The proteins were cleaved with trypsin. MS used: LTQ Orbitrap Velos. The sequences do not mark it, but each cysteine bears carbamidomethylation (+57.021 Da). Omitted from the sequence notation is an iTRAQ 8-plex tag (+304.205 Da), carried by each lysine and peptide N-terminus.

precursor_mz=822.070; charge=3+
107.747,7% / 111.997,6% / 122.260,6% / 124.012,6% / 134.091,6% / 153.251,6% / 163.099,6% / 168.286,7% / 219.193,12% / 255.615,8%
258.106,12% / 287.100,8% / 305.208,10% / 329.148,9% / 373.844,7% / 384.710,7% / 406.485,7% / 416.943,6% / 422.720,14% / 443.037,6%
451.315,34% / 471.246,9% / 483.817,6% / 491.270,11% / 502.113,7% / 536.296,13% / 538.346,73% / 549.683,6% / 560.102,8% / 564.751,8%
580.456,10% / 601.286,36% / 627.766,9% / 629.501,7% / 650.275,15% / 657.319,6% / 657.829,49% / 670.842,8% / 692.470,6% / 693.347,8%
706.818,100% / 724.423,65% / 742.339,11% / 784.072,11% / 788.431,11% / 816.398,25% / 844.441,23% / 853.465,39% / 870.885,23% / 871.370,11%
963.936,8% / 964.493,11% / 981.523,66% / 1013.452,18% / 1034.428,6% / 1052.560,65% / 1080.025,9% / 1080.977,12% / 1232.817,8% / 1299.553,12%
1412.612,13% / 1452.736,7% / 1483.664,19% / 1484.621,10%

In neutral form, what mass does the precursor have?
From (m/z − 1.00728) × 3 we get 2463.188 Da.

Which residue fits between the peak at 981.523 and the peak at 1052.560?
For a gap of 71.037, the match is alanine (A), with residue mass 71.037.

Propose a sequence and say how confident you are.
1. GSSPAS[Phospho]AADGNLAQEWSK: very likely, 85%
2. GSS[Phospho]PASAADGNLAQEWSK: long shot, 10%

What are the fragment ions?
y1 (451.315), y2 (538.346), y3 (724.423), y4 (853.465), y5 (981.523), y5++ (491.270), y6 (1052.560), b3 (536.296), b8 (1013.452), b11 (1299.553), b13 (1483.664), y5-NH3 (964.493), b7-H3PO4 (844.441), internal QE (258.106), whole tag (305.208)

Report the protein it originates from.
Uncharacterized protein (PHATR_46710, B5Y3J4), residues 376 to 393.

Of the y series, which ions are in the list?
y1, y2, y3, y4, y5 and y6.